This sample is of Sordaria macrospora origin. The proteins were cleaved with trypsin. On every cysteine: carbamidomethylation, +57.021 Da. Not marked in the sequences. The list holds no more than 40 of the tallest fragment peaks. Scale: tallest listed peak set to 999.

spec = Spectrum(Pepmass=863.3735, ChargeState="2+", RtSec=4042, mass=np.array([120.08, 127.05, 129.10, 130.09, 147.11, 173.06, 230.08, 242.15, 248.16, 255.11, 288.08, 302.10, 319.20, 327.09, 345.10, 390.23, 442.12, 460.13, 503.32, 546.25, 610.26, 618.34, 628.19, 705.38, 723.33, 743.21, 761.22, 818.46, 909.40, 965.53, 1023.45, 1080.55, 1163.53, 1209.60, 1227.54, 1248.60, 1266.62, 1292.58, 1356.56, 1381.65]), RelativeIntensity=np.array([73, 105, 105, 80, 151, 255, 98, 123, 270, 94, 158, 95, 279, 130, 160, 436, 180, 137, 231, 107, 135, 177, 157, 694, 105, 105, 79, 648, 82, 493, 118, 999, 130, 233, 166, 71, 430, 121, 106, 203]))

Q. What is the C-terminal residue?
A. It is lysine (K).

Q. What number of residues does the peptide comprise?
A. It contains 17 residues.

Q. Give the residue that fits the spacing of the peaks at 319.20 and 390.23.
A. The gap equals 71.03 and corresponds to alanine (A), which has a residue mass of 71.04.

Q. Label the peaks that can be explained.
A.
  147.11 y_1
  248.16 y_2
  319.20 y_3
  390.23 y_4
  503.32 y_5
  618.34 y_6
  705.38 y_7
  818.46 y_8
  965.53 y_9
  1080.55 y_10
  1209.60 y_11
  1266.62 y_12
  1381.65 y_13
  173.06 b_2
  230.08 b_3
  345.10 b_4
  460.13 b_5
  761.22 b_8
  129.10 y_1-H2O
  130.09 y_1-NH3
  1248.60 y_12-H2O
  327.09 b_4-H2O
  442.12 b_5-H2O
  628.19 b_7-H2O
  743.21 b_8-H2O
  288.08 int. DGD
  302.10 int. DGE
  120.08 imm. F

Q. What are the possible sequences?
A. GDGDDGEDFLSDIAATK 99%

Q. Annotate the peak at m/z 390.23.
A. m/z 390.23 represents y_4, namely the last 4 residues (AATK), charge 1+.

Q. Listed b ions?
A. b2, b3, b4, b5 and b8.